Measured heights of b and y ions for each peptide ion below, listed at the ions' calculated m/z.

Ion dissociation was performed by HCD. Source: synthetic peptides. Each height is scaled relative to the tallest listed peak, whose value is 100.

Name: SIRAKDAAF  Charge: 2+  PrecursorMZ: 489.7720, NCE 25
166.086[21] [y(1)] 201.123[4] [b(2)] 237.123[15] [y(2)]
308.160[3] [y(3)] 336.195[5] [b(6)++] 357.224[5] [b(3)]
371.714[24] [b(7)++] 389.714[1] [y(7)++] 407.233[100] [b(8)++]
423.187[1] [y(4)] 428.262[2] [b(4)] 556.357[13] [b(5)]
622.320[2] [y(6)] 671.383[19] [b(6)] 742.421[19] [b(7)]
778.421[2] [y(7)] 813.458[16] [b(8)]

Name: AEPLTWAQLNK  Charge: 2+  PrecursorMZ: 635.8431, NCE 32
147.113[7] [y(1)] 201.087[23] [b(2)] 261.156[16] [y(2)]
298.140[7] [b(3)] 374.240[12] [y(3)] 430.735[2] [y(7)++]
502.298[13] [y(4)] 512.271[2] [b(5)] 535.803[56] [y(9)++]
573.336[33] [y(5)] 600.325[6] [y(10)++] 698.351[2] [b(6)]
759.415[40] [y(6)] 860.462[100] [y(7)] 973.547[26] [y(8)]
1070.599[39] [y(9)]

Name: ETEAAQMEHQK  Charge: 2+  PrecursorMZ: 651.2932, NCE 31
147.113[12] [y(1)] 231.098[27] [b(2)] 275.171[20] [y(2)]
360.140[19] [b(3)] 400.690[5] [y(6)++] 412.230[45] [y(3)]
431.177[9] [b(4)] 436.208[10] [y(7)++] 471.727[20] [y(8)++]
502.214[6] [b(5)] 536.248[16] [y(9)++] 541.273[31] [y(4)]
586.772[17] [y(10)++] 630.273[3] [b(6)] 672.313[61] [y(5)]
761.313[3] [b(7)] 800.372[53] [y(6)] 871.409[100] [y(7)]
890.356[2] [b(8)] 942.446[68] [y(8)] 1027.415[6] [b(9)]
1071.489[41] [y(9)] 1155.474[5] [b(10)] 1172.536[2] [y(10)]

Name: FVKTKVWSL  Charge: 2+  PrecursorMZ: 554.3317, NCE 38
132.102[82] [y(1)] 247.144[40] [b(2)] 375.239[16] [b(3)]
405.213[24] [y(3)] 431.263[44] [y(7)++] 476.287[28] [b(4)]
604.382[18] [b(5)] 632.377[28] [y(5)] 703.450[14] [b(6)]
733.424[68] [y(6)] 861.519[100] [y(7)] 889.529[10] [b(7)]

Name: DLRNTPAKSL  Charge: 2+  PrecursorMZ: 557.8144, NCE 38
132.102[13] [y(1)] 219.134[28] [y(2)] 229.118[3] [b(2)]
300.659[7] [b(5)++] 347.229[13] [y(3)] 349.185[6] [b(6)++]
384.704[2] [b(7)++] 385.219[10] [b(3)] 418.266[1] [y(4)]
443.759[2] [y(8)++] 448.751[3] [b(8)++] 492.267[30] [b(9)++]
499.262[8] [b(4)] 500.301[4] [y(9)++] 515.319[3] [y(5)]
600.310[52] [b(5)] 697.363[4] [b(6)] 768.400[100] [b(7)]
886.510[1] [y(8)] 896.495[26] [b(8)]

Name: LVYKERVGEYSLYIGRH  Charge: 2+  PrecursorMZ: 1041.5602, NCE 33
156.077[77] [y(1)] 213.160[47] [b(2)] 312.178[10] [y(2)]
369.199[18] [y(3)] 376.223[9] [b(3)] 482.283[12] [y(4)]
633.361[20] [b(5)] 645.347[16] [y(5)] 662.848[10] [b(11)++]
719.390[9] [b(12)++] 725.383[39] [y(12)++] 758.431[8] [y(6)]
789.462[17] [b(6)] 845.463[10] [y(7)] 964.025[100] [b(16)++]
1008.526[31] [y(8)] 1074.594[25] [b(9)] 1194.590[29] [y(10)]
1293.659[20] [y(11)] 1437.774[12] [b(12)] 1600.837[12] [b(13)]

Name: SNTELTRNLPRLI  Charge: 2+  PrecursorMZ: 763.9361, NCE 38
132.102[6] [y(1)] 202.082[100] [b(2)] 245.186[17] [y(2)]
303.130[42] [b(3)] 401.287[8] [y(3)] 432.173[26] [b(4)]
441.288[9] [y(7)++] 458.728[4] [b(8)++] 491.811[21] [y(8)++]
498.340[91] [y(4)] 515.270[5] [b(9)++] 545.257[6] [b(5)]
548.353[37] [y(9)++] 611.424[29] [y(5)] 612.875[9] [y(10)++]
641.847[95] [b(11)++] 663.399[14] [y(11)++] 698.389[20] [b(12)++]
725.467[43] [y(6)] 802.405[20] [b(7)] 916.448[39] [b(8)]
1029.532[51] [b(9)]

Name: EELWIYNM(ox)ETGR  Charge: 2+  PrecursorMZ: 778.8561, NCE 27
175.119[2] [y(1)] 232.140[6] [y(2)] 259.092[41] [b(2)]
333.188[6] [y(3)] 372.177[38] [b(3)] 443.690[2] [y(7)++]
462.231[5] [y(4)] 500.232[3] [y(8)++] 558.256[23] [b(4)]
593.271[9] [y(9)++] 609.266[6] [y(5)] 649.814[5] [y(10)++]
671.340[8] [b(5)] 723.309[29] [y(6)] 834.403[1] [b(6)]
886.372[100] [y(7)] 999.456[65] [y(8)] 1185.536[28] [y(9)]
1298.620[5] [y(10)]

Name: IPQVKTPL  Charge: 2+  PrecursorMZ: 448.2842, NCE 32
211.144[6] [b(2)] 229.155[43] [y(2)] 330.202[10] [y(3)]
334.211[3] [b(6)++] 339.203[4] [b(3)] 382.737[14] [b(7)++]
391.742[100] [y(7)++] 458.297[6] [y(4)] 557.366[12] [y(5)]
667.414[8] [b(6)] 685.424[11] [y(6)] 782.477[8] [y(7)]

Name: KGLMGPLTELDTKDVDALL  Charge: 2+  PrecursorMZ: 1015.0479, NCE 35
132.102[3] [y(1)] 186.124[10] [b(2)] 245.186[11] [y(2)]
299.208[23] [b(3)] 316.223[2] [y(3)] 430.248[49] [b(4)]
431.250[3] [y(4)] 487.270[32] [b(5)] 584.323[4] [b(6)]
628.831[4] [b(12)++] 692.879[4] [b(13)++] 697.407[31] [b(7)]
750.392[100] [b(14)++] 773.440[6] [y(7)] 798.454[22] [b(8)]
799.927[25] [b(15)++] 800.427[14] [y(15)++] 857.440[29] [b(16)++]
874.488[10] [y(8)] 892.959[9] [b(17)++] 927.497[39] [b(9)]
949.501[5] [b(18)++] 1040.581[27] [b(10)] 1102.599[3] [y(10)]
1155.608[53] [b(11)] 1256.656[21] [b(12)] 1384.750[4] [b(13)]
1499.777[4] [b(14)]

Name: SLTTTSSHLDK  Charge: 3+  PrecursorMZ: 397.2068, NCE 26
147.113[15] [y(1)] 201.123[51] [b(2)] 256.645[3] [y(4)++]
262.140[16] [y(2)] 300.161[3] [y(5)++] 302.171[5] [b(3)]
343.677[5] [y(6)++] 375.224[13] [y(3)] 394.201[30] [y(7)++]
444.725[33] [y(8)++] 464.740[17] [b(9)++] 495.249[44] [y(9)++]
512.283[11] [y(4)] 522.254[2] [b(10)++] 599.315[17] [y(5)]
686.347[50] [y(6)] 787.394[100] [y(7)] 888.442[12] [y(8)]